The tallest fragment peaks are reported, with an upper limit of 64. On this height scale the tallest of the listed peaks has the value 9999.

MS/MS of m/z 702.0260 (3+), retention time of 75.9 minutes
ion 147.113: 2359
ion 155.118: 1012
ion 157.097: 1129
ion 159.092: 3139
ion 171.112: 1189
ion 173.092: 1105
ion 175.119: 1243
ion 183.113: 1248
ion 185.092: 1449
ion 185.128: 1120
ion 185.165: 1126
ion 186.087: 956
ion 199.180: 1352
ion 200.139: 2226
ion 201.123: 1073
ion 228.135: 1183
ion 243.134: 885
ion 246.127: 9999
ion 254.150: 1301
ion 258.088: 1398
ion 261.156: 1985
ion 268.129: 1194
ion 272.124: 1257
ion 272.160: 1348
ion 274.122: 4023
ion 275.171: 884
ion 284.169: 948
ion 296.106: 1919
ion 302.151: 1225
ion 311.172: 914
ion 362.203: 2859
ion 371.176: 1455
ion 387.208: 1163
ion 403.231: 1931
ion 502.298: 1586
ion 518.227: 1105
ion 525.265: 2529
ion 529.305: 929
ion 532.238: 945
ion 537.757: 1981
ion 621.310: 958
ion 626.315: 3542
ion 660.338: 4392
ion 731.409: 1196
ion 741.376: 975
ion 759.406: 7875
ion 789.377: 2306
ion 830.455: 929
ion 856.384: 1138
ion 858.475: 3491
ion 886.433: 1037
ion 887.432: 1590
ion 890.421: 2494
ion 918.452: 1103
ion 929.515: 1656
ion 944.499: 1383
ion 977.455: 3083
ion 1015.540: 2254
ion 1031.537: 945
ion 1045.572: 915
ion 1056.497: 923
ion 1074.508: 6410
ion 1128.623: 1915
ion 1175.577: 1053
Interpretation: KLTDAMVVVSPSSYTYTGGK
Certainty: almost certain
Other contenders: n/a
PTMs: none
Monoisotopic mass: 2103.0558 Da
Share of listed intensity explained: 30%
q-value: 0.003
Observed mass: 2103.056 Da
Peak assignments:
- 759.406: b7
- 660.338: b6
- 626.315: y6
- 858.475: b8
- 362.203: y4
- 525.265: y5
- 147.113: y1
- 789.377: y7
- 261.156: y3
- 272.124: int. SPS
- 302.151: int. AMV
- 731.409: a7
- 173.092: y4-NH3++

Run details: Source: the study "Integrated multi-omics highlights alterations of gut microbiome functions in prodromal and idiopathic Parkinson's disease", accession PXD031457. Recorded for this sample: organism: human gut metagenome; material: feces. Cleaved with trypsin. Measured on Q Exactive HF.